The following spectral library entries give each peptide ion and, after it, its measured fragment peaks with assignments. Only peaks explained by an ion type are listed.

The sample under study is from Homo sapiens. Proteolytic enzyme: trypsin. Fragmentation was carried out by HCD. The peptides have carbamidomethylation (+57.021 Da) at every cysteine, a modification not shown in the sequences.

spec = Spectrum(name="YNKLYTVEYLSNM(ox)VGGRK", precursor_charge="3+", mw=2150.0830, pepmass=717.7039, peak_list=[(129.10,76,"y1-H2O"),(136.08,100,"immonium Y"),(147.11,6,"y1"),(389.18,7,"b3-NH3"),(417.25,12,"y4"),(433.22,7,"b7-NH3^2"),(501.28,8,"b4-H2O"),(519.29,8,"b4"),(635.31,9,"y11^2"),(663.36,8,"y6"),(678.84,7,"b11-H2O^2"),(696.36,21,"precursor-CH4SO^3"),(735.37,27,"y13^2"),(784.90,8,"y14-CH4SO^2"),(816.90,30,"y14^2"),(817.40,43,"y14^2 13C"),(864.44,37,"y8"),(865.43,10,"b7-NH3"),(873.44,43,"y15^2"),(937.48,31,"y16^2")])
Certainty: almost certain

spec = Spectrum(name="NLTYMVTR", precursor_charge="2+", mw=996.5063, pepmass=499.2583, peak_list=[(104.05,2,"immonium M"),(136.08,26,"immonium Y"),(158.09,2,"y1-NH3"),(173.13,1,"int. VT-CO"),(175.12,13,"y1"),(183.11,18,"int. VT-H2O"),(200.14,87,"a2"),(201.12,1,"int. VT"),(211.11,8,"b2-NH3"),(228.13,19,"b2"),(237.12,7,"int. TY-CO"),(247.11,2,"int. TY-H2O"),(259.14,8,"y2-NH3"),(265.12,7,"int. TY"),(276.17,7,"y2"),(311.17,8,"b3-H2O"),(329.18,5,"b3"),(358.21,4,"y3-NH3"),(375.23,13,"y3"),(396.16,4,"int. TYM"),(506.27,29,"y4"),(669.33,53,"y5"),(752.37,2,"y6-H2O"),(770.38,100,"y6"),(883.46,1,"y7")])
Certainty: almost certain